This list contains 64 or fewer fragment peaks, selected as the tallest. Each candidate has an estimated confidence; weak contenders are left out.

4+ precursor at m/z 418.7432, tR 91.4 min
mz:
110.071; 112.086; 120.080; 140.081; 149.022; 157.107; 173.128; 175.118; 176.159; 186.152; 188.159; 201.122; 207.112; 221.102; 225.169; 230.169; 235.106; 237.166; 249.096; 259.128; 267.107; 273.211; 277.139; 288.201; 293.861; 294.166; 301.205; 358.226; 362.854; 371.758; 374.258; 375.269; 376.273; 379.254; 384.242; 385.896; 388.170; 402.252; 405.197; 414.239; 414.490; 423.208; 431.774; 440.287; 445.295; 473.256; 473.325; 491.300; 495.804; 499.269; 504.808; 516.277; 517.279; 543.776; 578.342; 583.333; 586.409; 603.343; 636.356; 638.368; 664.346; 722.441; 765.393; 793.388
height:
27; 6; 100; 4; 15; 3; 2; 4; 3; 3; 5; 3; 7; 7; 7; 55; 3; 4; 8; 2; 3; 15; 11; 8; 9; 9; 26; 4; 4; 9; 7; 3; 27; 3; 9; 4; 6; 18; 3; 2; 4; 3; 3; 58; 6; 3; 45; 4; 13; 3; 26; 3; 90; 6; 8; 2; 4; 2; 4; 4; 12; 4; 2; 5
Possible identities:
  [TMT6plex]-ATDFEHRIPK[TMT6plex] [high, 99%]
Mods: a TMT 6/10/11-plex tag on the N-terminus and a TMT 6/10/11-plex tag on K10 | Chemical formula: C70[13C]8H124N18[15N]2O20 | Matched intensity: 83% | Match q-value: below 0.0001 | Precursor neutral mass: 1670.944 Da | Residues whose order the peaks leave open: none
Identified fragments:
| m/z | ion |
|---|---|
| 376.273 | y1 |
| 473.325 | y2 |
| 237.166 | y2(2+) |
| 586.409 | y3 |
| 371.758 | y4(2+) |
| 440.287 | y5(2+) |
| 293.861 | y5(3+) |
| 504.808 | y6(2+) |
| 578.342 | y7(2+) |
| 385.896 | y7(3+) |
| 301.205 | b1 |
| 402.252 | b2 |
| 517.279 | b3 |
| 664.346 | b4 |
| 793.388 | b5 |
| 543.776 | b7(2+) |
| 362.854 | b7(3+) |
| 431.774 | y5-NH3(2+) |
| 495.804 | y6-H2O(2+) |
| 384.242 | b2-H2O |
| 499.269 | b3-H2O |
| 273.211 | a1 |
| 374.258 | a2 |
| 636.356 | a4 |
| 765.393 | a5 |
| 414.239 | precursor-H2O(4+) |
| 414.490 | precursor-NH3(4+) |
| 249.096 | EH-H2O internal |
| 267.107 | EH internal |
| 294.166 | HR internal |
| 405.197 | EHR-H2O internal |
| 423.208 | EHR internal |
| 110.071 | immonium H |
| 112.086 | immonium R-NH3 |
| 120.080 | immonium F |
| 230.169 | intact tag |

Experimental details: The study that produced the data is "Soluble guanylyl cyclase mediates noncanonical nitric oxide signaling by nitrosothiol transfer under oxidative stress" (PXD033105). The study's record names Mus musculus and Rattus norvegicus. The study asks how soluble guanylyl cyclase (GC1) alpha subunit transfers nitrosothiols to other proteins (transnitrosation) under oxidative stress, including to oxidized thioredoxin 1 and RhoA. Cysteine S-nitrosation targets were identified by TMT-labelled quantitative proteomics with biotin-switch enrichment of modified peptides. The proteins underwent trypsin digestion. MS instrument: Q Exactive HF.